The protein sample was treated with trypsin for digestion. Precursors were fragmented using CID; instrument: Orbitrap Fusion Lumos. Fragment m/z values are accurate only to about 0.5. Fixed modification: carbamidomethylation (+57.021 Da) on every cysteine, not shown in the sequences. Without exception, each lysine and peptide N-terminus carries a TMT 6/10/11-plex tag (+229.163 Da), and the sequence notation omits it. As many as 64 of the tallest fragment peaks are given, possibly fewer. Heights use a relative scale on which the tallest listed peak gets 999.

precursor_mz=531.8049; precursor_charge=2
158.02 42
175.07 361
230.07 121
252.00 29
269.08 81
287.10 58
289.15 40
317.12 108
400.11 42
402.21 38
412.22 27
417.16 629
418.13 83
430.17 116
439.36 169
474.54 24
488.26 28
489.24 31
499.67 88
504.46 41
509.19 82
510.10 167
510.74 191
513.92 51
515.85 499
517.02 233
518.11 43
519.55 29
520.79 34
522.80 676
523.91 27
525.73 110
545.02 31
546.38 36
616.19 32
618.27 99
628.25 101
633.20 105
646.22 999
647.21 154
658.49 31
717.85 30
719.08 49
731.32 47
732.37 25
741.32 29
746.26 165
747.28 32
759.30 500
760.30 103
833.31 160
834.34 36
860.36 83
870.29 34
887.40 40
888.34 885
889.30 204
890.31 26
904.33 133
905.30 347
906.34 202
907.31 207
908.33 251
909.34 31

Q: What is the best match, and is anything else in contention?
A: SLSEIER (prob. 90%); alternatively SLSELER (prob. 10%)

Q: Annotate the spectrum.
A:
  646.22 b4
  888.34 b6
  522.80 precursor-18(2+)
  417.16 y3
  759.30 b5
  175.07 y1
  889.30 b6 iso1
  746.26 y6
  647.21 b4 iso1
  430.17 b2
  317.12 b1
  633.20 y5
  760.30 b5 iso1
  628.25 b4-18
  618.27 a4
  860.36 a6
  418.13 y3 iso1
  287.10 y2-17
  731.32 a5
  158.02 y1-17
  400.11 y3-17
  289.15 a1
  402.21 a2
  870.29 b6-18
  747.28 y6 iso1
  616.19 y5-17
  489.24 a3
  741.32 b5-18
  412.22 b2-18

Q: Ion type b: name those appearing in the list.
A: b1, b2, b4, b5 and b6.